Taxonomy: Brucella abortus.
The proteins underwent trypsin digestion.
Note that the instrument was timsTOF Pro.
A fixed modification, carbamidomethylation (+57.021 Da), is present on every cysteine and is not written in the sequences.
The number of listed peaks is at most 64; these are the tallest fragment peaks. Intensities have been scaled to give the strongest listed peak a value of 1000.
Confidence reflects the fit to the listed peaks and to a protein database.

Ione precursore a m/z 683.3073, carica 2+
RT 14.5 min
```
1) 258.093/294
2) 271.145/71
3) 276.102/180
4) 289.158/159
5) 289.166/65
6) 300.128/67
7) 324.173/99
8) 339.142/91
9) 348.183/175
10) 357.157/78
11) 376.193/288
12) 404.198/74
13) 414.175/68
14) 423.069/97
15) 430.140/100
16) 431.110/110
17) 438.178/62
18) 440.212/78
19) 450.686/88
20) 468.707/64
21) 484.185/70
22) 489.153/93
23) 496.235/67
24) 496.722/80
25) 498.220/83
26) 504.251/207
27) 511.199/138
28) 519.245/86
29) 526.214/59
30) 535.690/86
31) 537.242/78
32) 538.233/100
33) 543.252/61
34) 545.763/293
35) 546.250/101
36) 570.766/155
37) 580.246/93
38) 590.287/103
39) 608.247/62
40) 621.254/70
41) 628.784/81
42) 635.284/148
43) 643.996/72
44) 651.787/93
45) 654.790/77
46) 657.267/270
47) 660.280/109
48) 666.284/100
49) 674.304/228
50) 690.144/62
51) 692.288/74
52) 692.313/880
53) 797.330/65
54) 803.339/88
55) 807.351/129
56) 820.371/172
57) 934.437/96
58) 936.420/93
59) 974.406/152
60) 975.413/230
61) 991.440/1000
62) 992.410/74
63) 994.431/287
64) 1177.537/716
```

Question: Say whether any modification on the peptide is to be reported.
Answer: No modifications to list.

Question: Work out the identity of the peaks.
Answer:
ion	m/z
y3	289.166
y4	376.193
y5	504.251
y6	635.284
y7	692.313
y8	820.371
y10	991.440
y11++	545.763
y12	1177.537
y13++	654.790
b3	276.102
y8-NH3	803.339
y10-NH3	974.406
y11-NH3++	537.242
b3-H2O	258.093
b4-H2O	357.157
b5-H2O	414.175
b7-NH3	657.267
GNQ internal	300.128

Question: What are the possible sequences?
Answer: GMSVGNQGMQSGGR
ID confidence: 99%

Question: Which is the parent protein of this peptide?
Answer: TonB system transport protein, ExbD/TolR family (BruAb1_1684, Q57BI1), residues 2 to 15.

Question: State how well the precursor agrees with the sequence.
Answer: Referenced to the computed m/z of 683.3035, the error is +5.5 ppm.

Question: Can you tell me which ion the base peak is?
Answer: m/z 991.440 represents y10, namely the last 10 residues (GNQGMQSGGR), charge 1+.

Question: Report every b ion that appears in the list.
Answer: b3.